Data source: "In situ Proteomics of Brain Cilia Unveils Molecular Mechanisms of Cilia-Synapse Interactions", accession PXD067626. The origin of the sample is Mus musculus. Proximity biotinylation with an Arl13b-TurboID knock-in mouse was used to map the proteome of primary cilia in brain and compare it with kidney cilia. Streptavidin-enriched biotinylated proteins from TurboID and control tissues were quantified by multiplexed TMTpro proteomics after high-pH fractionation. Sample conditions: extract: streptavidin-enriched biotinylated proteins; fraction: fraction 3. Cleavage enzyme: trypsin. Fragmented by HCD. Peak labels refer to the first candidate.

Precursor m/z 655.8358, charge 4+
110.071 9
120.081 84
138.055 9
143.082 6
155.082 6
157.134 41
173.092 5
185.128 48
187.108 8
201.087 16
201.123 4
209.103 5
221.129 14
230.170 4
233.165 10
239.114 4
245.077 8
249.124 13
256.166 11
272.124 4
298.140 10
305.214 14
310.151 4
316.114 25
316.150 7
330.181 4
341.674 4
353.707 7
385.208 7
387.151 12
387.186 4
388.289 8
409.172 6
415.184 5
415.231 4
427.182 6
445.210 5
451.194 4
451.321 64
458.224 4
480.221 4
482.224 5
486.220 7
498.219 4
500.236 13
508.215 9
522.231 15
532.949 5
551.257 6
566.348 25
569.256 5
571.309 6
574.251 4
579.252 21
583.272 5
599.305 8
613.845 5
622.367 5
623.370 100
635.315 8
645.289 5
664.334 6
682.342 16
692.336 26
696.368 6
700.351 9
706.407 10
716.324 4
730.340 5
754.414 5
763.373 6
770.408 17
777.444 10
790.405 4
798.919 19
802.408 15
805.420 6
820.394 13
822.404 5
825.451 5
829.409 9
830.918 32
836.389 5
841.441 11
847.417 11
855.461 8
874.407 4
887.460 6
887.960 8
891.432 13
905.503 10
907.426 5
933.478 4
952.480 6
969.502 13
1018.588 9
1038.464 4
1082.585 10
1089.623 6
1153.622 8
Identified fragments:
* 110.07 = immonium H
* 120.08 = immonium F
* 143.08 = AA internal
* 155.08 = GP internal
* 157.13 = a2+
* 173.09 = AE-CO internal
* 185.13 = b2+
* 201.09 = AE internal
* 201.12 = VT internal
* 209.10 = HA internal
* 221.13 = TF-CO internal
* 239.11 = TH internal
* 245.08 = ED internal
* 249.12 = TF internal
* 256.17 = b3+
* 272.12 = AAE internal
* 298.14 = DVT-H2O internal
* 305.21 = tag ion
* 310.15 = THA internal
* 316.11 = AED internal
* 316.15 = DVT internal
* 385.21 = b4+
* 387.15 = AAED internal
* 415.18 = AEDV internal
* 451.19 = PDTH internal
* 451.32 = y1+
* 482.22 = b5-H2O+
* 500.24 = b5+
* 522.23 = PDTHA internal
* 566.35 = y2+
* 571.31 = a6+
* 599.31 = b6+
* 623.37 = y3+
* 635.32 = PDTHAI internal
* 682.34 = b7-H2O+
* 696.37 = y10++
* 700.35 = b7+
* 706.41 = y4-CH4SO+
* 770.41 = y4+
* 777.44 = y5-CH4SO+
* 798.92 = y13-CH4SO++
* 802.41 = y12++
* 822.40 = y13-NH3++
* 829.41 = b8-H2O+
* 830.92 = y13++
* 841.44 = y5+
* 847.42 = b8+
* 855.46 = y14-CH4SO++
* 887.46 = y14++
* 887.96 = y14++ iso1
* 905.50 = y6-CH4SO+
* 952.48 = y6-NH3+
* 969.50 = y6+
* 1018.59 = y7-CH4SO+
* 1082.59 = y7+
* 1089.62 = y8-CH4SO+
* 1153.62 = y8+
Call: LAAEDVTFIGPDTHAIQAM[Oxidation]GDK[TMTpro] 0.99
Mods: oxidation on M19 and a TMTpro tag on K22 | Error: -1.3 ppm | Matched intensity: 75% | Protein's organism: Mus musculus | Order not shown by the fragments: L1-A2, P11-D12, T13-H14